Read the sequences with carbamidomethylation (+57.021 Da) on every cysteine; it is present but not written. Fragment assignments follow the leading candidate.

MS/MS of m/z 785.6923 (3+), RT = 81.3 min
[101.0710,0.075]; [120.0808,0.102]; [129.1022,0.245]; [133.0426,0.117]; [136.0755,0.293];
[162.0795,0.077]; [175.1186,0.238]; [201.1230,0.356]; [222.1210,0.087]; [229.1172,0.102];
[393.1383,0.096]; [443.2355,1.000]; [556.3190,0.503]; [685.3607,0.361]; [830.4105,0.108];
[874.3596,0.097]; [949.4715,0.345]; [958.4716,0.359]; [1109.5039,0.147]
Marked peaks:
* 175.12 = y1
* 443.24 = y5
* 222.12 = y5++
* 556.32 = y6
* 685.36 = y7
* 949.47 = y9
* 1109.50 = y10
* 229.12 = b2
* 830.41 = b7
* 958.47 = b8
* 201.12 = a2
* 101.07 = immonium Q
* 133.04 = immonium C(cam)
* 136.08 = immonium Y
Interpretation: DLTSRWAQQCCYTEIPGGGR
Probability correct: 90%
Lower-ranked matches: none
Mass error: +0.8 ppm
Bonds covered: 9 of 19
Taxon: Stylophora pistillata
Measured neutral mass: 2354.055 Da

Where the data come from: The digest was prepared with trypsin. Instrument of acquisition: Q Exactive HF.